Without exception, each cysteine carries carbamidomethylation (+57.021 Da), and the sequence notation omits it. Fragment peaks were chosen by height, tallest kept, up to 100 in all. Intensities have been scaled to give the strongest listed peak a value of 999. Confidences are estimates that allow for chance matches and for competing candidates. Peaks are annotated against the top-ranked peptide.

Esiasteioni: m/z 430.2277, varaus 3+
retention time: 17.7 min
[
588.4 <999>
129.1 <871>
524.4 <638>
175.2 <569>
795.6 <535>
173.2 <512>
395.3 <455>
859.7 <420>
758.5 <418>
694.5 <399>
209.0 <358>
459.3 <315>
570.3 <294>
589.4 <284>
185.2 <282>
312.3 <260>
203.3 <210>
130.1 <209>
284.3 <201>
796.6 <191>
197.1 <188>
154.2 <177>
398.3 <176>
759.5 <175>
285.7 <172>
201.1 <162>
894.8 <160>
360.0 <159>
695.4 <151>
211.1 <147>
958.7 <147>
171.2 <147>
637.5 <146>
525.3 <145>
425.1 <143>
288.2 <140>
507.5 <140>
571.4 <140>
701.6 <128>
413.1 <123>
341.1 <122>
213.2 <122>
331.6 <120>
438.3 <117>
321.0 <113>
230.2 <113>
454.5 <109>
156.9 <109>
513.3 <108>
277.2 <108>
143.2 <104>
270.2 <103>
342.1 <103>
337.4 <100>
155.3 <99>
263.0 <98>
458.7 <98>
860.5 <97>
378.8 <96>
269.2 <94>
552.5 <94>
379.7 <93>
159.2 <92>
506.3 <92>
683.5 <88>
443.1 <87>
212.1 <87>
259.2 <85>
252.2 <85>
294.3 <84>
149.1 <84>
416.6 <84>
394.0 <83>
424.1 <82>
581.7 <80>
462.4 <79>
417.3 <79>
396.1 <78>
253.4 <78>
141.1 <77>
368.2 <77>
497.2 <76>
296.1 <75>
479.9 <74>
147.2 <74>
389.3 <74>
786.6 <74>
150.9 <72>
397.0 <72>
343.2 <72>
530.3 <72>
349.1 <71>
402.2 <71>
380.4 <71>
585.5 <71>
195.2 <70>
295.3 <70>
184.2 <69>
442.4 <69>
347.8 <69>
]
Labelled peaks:
175.2 → y1
312.3 → y2
459.3 → y3
588.4 → y4
758.5 → y6
859.7 → y7
479.9 → y8(2+)
530.3 → y9(2+)
230.2 → b2
701.6 → b7
294.3 → y2-H2O
589.4 → y4 iso1
759.5 → y6 iso1
860.5 → y7 iso1
Peptide call: KTTVTGIEM[Oxidation]HR (confidence 99%)
Mods: oxidation on M9
Calculated monoisotopic mass: 1287.6605 Da
Matched intensity: 24%
Bond coverage: 8 of 10
From protein: Elongation factor Tu (tufA, Q9R342)
Species: Deinococcus radiodurans
Measured neutral mass: 1287.661 Da
Order not shown by the fragments: K1-T2, G6-I7

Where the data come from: Protein cleavage by trypsin. Peptides were fragmented with HCD. The fragment scans are low resolution (about ±0.5 m/z).